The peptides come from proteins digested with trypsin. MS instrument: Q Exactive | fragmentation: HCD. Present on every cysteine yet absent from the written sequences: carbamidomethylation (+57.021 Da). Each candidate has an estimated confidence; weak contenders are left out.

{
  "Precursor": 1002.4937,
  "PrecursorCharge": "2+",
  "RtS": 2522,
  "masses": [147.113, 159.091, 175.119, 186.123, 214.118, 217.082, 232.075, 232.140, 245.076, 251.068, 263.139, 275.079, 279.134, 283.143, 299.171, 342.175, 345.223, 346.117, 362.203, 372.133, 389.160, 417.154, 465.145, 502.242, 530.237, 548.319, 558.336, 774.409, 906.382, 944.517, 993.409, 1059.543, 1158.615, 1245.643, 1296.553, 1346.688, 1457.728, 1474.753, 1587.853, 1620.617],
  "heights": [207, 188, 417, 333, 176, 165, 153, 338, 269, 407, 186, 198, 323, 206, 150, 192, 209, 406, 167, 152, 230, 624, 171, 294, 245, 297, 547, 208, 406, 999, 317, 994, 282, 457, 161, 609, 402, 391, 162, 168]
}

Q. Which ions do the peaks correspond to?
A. 175.119 = y1; 232.140 = y2; 345.223 = y3; 1059.543 = y10; 1158.615 = y11; 1245.643 = y12; 1346.688 = y13; 1474.753 = y14; 232.075 = b2; 346.117 = b4; 417.154 = b5; 530.237 = b6; 1457.728 = y14-NH3; 389.160 = a5; 502.242 = a6; 186.123 = VN-CO internal; 214.118 = VN internal; 217.082 = TD internal; 275.079 = CGG internal; 299.171 = GGAI internal

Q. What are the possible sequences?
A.
1) ACGGAIQTSVNGLTDDVLGR | secure, 99%

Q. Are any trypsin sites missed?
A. No.

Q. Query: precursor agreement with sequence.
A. That is an error of -0.7 ppm, since the calculated m/z is 1002.4944.

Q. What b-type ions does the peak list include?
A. b2, b4, b5 and b6.

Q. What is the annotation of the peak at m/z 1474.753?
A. m/z 1474.753 = y14; the last 14 residues (QTSVNGLTDDVLGR), charge 1+.